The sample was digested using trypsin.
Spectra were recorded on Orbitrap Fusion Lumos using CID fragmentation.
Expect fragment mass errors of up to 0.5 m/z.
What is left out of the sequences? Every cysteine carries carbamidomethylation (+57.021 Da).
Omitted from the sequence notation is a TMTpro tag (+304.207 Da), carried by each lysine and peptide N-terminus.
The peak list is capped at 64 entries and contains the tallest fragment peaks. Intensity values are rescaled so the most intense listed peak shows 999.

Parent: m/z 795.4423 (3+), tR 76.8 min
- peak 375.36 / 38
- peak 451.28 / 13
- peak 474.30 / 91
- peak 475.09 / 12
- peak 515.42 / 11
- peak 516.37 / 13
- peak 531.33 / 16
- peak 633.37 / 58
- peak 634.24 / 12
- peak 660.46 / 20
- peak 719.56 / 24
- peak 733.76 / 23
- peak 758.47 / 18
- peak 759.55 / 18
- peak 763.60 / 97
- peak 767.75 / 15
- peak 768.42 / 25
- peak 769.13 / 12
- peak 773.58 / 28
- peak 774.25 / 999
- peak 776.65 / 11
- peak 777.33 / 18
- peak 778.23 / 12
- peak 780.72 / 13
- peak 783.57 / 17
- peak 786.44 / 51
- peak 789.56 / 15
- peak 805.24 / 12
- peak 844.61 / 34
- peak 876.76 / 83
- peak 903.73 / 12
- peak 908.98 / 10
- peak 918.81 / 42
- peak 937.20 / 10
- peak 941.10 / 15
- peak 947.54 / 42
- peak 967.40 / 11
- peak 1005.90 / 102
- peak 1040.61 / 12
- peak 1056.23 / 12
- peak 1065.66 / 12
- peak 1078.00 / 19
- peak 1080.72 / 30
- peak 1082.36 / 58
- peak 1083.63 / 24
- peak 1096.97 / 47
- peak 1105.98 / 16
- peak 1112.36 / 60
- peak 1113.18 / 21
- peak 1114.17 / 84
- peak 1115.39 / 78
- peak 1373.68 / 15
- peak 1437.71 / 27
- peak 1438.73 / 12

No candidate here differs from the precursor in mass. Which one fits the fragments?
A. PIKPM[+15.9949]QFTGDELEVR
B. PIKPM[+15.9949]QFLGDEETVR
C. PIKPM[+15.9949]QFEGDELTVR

It is B, PIKPM[+15.9949]QFLGDEETVR.

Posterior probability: 98%
What each peak is:
y3: 375.36
y5: 633.37
y12: 1437.71
y12++: 719.56
b3: 947.54
b3++: 474.30
b6++: 660.46
b10++: 876.76
b12++: 1005.90
y5 isotope: 634.24
y12 isotope: 1438.73